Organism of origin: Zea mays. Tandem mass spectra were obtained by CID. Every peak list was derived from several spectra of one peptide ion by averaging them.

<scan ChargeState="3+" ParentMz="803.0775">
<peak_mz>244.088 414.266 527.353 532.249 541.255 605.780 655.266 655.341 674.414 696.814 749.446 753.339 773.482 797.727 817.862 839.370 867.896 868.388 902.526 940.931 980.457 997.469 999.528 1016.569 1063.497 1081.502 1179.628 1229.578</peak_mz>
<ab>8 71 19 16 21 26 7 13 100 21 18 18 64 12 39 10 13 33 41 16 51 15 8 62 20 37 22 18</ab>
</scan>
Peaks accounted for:
| m/z | ion |
|---|---|
| 674.41 | y6 |
| 414.27 | y4 |
| 773.48 | y7 |
| 1016.57 | y9 |
| 980.46 | b9 |
| 902.53 | y8 |
| 817.86 | b14^2+ |
| 1081.50 | b10 |
| 605.78 | b11-H2O^2+ |
| 1179.63 | y10 |
| 541.26 | b10^2+ |
| 1063.50 | b10-H2O |
| 527.35 | y5 |
| 753.34 | b13^2+ |
| 532.25 | b10-H2O^2+ |
| 940.93 | b16^2+ |
| 997.47 | b17^2+ |
| 655.34 | y11-NH3^2+ |
| 244.09 | int NE |
Call: TGEDHVDIITFYNEVFIPAVK (prob. 90%)
Modified residues: none | Calculated monoisotopic mass: 2406.2107 Da | Backbone bonds with an ion: 9 of 20 | Protein match: Retinoblastoma-related protein 3 (RBR3, Q3LXA7) | Position in protein: 837-857 | Organism: Zea mays | Order not fixed by the main ion series: T1-I9, P18-K21